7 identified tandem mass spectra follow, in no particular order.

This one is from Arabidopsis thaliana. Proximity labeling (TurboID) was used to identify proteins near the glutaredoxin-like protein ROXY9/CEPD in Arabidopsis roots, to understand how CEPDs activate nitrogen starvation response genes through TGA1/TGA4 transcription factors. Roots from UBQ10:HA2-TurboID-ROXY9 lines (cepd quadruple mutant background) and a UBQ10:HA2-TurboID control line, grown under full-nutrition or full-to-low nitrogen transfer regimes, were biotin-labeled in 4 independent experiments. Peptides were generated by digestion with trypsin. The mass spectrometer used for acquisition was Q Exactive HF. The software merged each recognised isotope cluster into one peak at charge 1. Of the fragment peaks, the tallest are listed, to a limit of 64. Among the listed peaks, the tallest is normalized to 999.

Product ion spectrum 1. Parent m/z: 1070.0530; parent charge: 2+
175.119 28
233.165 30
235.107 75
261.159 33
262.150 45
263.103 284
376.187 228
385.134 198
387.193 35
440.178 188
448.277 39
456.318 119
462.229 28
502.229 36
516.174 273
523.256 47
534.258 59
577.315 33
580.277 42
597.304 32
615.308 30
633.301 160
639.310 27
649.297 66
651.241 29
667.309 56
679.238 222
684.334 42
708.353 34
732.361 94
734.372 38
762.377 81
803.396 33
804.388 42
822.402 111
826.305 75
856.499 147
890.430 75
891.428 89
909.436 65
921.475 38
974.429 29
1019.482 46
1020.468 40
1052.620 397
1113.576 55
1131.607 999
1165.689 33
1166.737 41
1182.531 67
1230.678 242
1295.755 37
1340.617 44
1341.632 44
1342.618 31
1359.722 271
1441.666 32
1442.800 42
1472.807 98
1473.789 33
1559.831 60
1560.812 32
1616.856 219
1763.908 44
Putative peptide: DFLFGSLEVPLVNMETSLK
Confidence in the match: 0.99
Modifications: none; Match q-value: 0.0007; Species: Arabidopsis thaliana; Precursor neutral mass: 2138.091 Da
Ions assigned:
m/z 233.17: internal FL-CO
m/z 235.11: a(2)
m/z 261.16: internal FL
m/z 263.10: b(2)
m/z 376.19: b(3)
m/z 448.28: y(4)
m/z 523.26: b(4)
m/z 577.32: y(5)
m/z 580.28: b(5)
m/z 639.31: a(6)
m/z 649.30: b(6)-H2O
m/z 667.31: b(6)
m/z 708.35: y(6)
m/z 762.38: b(7)-H2O
m/z 804.39: y(7)-H2O
m/z 822.40: y(7)
m/z 891.43: b(8)-H2O
m/z 909.44: b(8)
m/z 921.48: y(8)
m/z 1131.61: y(10)
m/z 1230.68: y(11)
m/z 1359.72: y(12)
m/z 1472.81: y(13)
m/z 1559.83: y(14)
m/z 1616.86: y(15)

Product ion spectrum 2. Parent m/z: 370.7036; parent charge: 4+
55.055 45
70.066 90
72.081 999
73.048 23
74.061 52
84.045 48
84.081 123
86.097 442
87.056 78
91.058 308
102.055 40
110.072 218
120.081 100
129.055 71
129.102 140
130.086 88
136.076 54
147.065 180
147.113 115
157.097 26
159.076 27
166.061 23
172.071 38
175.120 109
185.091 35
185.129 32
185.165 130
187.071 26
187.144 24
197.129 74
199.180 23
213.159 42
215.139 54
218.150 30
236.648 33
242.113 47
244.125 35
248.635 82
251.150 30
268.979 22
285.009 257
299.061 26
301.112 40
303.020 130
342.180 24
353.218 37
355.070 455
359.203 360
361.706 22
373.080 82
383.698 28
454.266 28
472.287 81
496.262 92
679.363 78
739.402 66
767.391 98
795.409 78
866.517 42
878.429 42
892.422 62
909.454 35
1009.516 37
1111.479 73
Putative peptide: VLTTGVNGELHPSR
Confidence in the match: 0.90
Modifications: none; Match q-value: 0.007; Precursor neutral mass: 1478.785 Da
Ions assigned:
m/z 70.07: imm P
m/z 72.08: imm V
m/z 74.06: imm T
m/z 84.05: imm E-H2O
m/z 86.10: imm L/I
m/z 87.06: imm N
m/z 102.06: imm E
m/z 110.07: imm H
m/z 129.10: internal GV-CO
m/z 157.10: internal GV
m/z 159.08: internal TG
m/z 172.07: internal NG
m/z 175.12: y(1)
m/z 185.09: internal PS
m/z 185.17: a(2)
m/z 187.07: internal GE
m/z 187.14: internal LT-CO
m/z 197.13: internal LT-H2O
m/z 213.16: b(2)
m/z 215.14: internal LT
m/z 248.64: y(4) 2+
m/z 251.15: internal LH
m/z 301.11: internal NGE
m/z 342.18: y(3)-NH3
m/z 359.20: y(3)
m/z 454.27: b(5)-H2O
m/z 496.26: y(4)
m/z 795.41: y(7)
m/z 892.42: y(8)-NH3
m/z 909.45: y(8)

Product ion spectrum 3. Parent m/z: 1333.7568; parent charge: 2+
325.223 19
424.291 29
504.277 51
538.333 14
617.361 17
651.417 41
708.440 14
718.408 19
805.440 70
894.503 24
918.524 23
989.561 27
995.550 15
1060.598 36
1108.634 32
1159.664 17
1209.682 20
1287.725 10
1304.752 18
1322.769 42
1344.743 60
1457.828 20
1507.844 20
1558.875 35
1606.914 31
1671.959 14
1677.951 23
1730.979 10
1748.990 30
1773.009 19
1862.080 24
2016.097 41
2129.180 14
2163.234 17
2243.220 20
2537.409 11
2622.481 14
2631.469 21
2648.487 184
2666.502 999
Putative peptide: KPVVNLGGETLTIGQVAAISTIGNSVK
Confidence in the match: 0.99
Modifications: none; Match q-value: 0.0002; Precursor neutral mass: 2665.499 Da
Ions assigned:
m/z 325.22: b(3)
m/z 424.29: b(4)
m/z 504.28: y(5)
m/z 538.33: b(5)
m/z 617.36: y(6)
m/z 651.42: b(6)
m/z 708.44: b(7)
m/z 718.41: y(7)
m/z 805.44: y(8)
m/z 894.50: b(9)
m/z 918.52: y(9)
m/z 989.56: y(10)
m/z 995.55: b(10)
m/z 1060.60: y(11)
m/z 1108.63: b(11)
m/z 1159.66: y(12)
m/z 1209.68: b(12)
m/z 1287.73: y(13)
m/z 1304.75: b(13)-H2O
m/z 1322.77: b(13)
m/z 1344.74: y(14)
m/z 1457.83: y(15)
m/z 1507.84: b(15)
m/z 1558.88: y(16)
m/z 1606.91: b(16)
m/z 1671.96: y(17)
m/z 1677.95: b(17)
m/z 1730.98: b(18)-H2O
m/z 1748.99: b(18)
m/z 1773.01: y(18)
m/z 1862.08: b(19)
m/z 2016.10: y(21)
m/z 2129.18: y(22)
m/z 2163.23: b(22)
m/z 2243.22: y(23)
m/z 2666.50: prec

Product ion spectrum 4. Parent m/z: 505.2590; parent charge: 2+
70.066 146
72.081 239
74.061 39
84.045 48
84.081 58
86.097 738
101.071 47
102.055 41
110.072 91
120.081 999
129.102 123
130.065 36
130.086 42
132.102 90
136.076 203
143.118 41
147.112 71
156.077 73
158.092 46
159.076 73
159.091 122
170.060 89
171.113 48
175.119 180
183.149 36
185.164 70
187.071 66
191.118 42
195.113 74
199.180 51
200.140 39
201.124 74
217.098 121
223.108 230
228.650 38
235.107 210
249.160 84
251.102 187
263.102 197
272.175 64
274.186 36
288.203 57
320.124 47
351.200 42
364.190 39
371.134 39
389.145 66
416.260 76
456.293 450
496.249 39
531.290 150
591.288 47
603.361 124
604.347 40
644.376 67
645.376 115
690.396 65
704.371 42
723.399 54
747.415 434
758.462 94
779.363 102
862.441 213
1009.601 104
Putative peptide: FDGSFPALR
Confidence in the match: 0.99
Modifications: none; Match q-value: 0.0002; Precursor neutral mass: 1008.503 Da
Ions assigned:
m/z 70.07: imm P
m/z 86.10: imm L/I
m/z 120.08: imm F
m/z 158.09: y(1)-NH3
m/z 175.12: y(1)
m/z 228.65: y(4) 2+
m/z 235.11: a(2)
m/z 263.10: b(2)
m/z 288.20: y(2)
m/z 320.12: b(3)
m/z 389.15: b(4)-H2O
m/z 456.29: y(4)
m/z 496.25: prec-H2O 2+
m/z 603.36: y(5)
m/z 690.40: y(6)
m/z 747.42: y(7)
m/z 862.44: y(8)

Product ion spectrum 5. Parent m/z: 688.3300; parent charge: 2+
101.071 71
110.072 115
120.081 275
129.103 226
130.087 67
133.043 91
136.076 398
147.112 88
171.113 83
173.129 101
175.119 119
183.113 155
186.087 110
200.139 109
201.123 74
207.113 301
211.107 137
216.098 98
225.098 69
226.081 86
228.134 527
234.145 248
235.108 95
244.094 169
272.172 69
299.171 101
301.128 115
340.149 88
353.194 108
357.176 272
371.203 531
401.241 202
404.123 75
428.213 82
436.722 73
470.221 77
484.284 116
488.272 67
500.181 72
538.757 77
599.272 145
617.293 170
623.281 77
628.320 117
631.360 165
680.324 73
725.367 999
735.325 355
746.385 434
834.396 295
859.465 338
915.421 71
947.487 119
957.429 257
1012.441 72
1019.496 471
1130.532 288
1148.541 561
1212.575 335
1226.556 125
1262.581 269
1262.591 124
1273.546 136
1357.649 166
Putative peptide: INEC[Carbamidomethyl]LDFIHSK
Confidence in the match: 0.90
Modifications: carbamidomethylation on C4; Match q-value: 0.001; Precursor neutral mass: 1374.645 Da
Ions assigned:
m/z 110.07: imm H
m/z 120.08: imm F
m/z 129.10: y(1)-H2O
m/z 130.09: y(1)-NH3
m/z 133.04: imm C(cam)
m/z 147.11: y(1)
m/z 200.14: a(2)
m/z 211.11: b(2)-NH3
m/z 216.10: internal NE-CO
m/z 225.10: internal HS
m/z 226.08: internal NE-H2O
m/z 228.13: b(2)
m/z 234.15: y(2)
m/z 244.09: internal NE
m/z 340.15: b(3)-NH3
m/z 353.19: y(3)-H2O
m/z 357.18: b(3)
m/z 371.20: y(3)
m/z 404.12: internal NEC[Carbamidomethyl]
m/z 484.28: y(4)
m/z 500.18: b(4)-NH3
m/z 623.28: y(10)-NH3 2+
m/z 631.36: y(5)
m/z 746.39: y(6)
m/z 859.47: y(7)
m/z 1019.50: y(8)
m/z 1130.53: y(9)-H2O
m/z 1148.54: y(9)
m/z 1262.58: y(10)

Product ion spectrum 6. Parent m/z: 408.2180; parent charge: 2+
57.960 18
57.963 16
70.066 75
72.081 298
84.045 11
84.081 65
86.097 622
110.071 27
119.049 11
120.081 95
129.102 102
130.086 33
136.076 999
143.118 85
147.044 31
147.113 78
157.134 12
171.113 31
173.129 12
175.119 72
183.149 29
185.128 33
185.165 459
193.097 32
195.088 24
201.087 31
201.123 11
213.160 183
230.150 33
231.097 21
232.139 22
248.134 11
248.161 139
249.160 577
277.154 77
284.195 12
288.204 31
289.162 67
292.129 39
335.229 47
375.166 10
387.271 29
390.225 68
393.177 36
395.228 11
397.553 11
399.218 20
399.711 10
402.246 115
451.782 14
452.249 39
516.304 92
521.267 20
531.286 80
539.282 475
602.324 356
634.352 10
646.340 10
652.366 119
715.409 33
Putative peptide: YLSGFTK
Confidence in the match: 0.99
Modifications: none; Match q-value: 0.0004; Precursor neutral mass: 814.421 Da
Ions assigned:
m/z 84.08: imm K-NH3
m/z 86.10: imm L/I
m/z 120.08: imm F
m/z 129.10: y(1)-H2O
m/z 130.09: y(1)-NH3
m/z 136.08: imm Y
m/z 147.11: y(1)
m/z 173.13: internal LS-CO
m/z 201.12: internal LS
m/z 230.15: y(2)-H2O
m/z 248.16: y(2)
m/z 249.16: a(2)
m/z 277.15: b(2)
m/z 292.13: internal SGF
m/z 393.18: internal SGFT
m/z 395.23: y(3)
m/z 452.25: y(4)
m/z 521.27: y(5)-H2O
m/z 539.28: y(5)
m/z 634.35: y(6)-H2O
m/z 652.37: y(6)

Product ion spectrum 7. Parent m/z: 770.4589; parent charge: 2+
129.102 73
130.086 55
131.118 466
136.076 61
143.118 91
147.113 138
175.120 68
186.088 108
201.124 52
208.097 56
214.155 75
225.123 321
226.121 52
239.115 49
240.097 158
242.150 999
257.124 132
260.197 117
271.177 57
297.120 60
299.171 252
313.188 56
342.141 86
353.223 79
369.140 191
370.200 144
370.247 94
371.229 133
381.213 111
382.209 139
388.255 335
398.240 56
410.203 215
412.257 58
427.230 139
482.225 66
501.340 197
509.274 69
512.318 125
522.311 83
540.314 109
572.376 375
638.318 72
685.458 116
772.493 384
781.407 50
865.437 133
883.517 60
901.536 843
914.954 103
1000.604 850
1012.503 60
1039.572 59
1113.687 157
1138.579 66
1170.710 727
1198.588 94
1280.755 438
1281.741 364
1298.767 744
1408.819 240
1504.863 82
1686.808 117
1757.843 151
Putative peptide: LQQGLVESIAIQIK
Confidence in the match: 0.99
Modifications: none; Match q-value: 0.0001; Precursor neutral mass: 1538.903 Da
Ions assigned:
m/z 129.10: y(1)-H2O
m/z 130.09: y(1)-NH3
m/z 147.11: y(1)
m/z 186.09: internal QG
m/z 201.12: internal SI
m/z 214.16: a(2)
m/z 225.12: b(2)-NH3
m/z 242.15: b(2)
m/z 257.12: internal QQ
m/z 260.20: y(2)
m/z 299.17: internal QGL
m/z 313.19: internal AIQ
m/z 370.25: y(3)-H2O
m/z 371.23: y(3)-NH3
m/z 388.26: y(3)
m/z 398.24: internal QGLV
m/z 410.20: b(4)-NH3
m/z 427.23: b(4)
m/z 501.34: y(4)
m/z 512.32: a(5)
m/z 540.31: b(5)
m/z 572.38: y(5)
m/z 685.46: y(6)
m/z 772.49: y(7)
m/z 883.52: y(8)-H2O
m/z 901.54: y(8)
m/z 1000.60: y(9)
m/z 1039.57: b(10)
m/z 1113.69: y(10)
m/z 1170.71: y(11)
m/z 1280.76: y(12)-H2O
m/z 1281.74: y(12)-NH3
m/z 1298.77: y(12)
m/z 1408.82: y(13)-H2O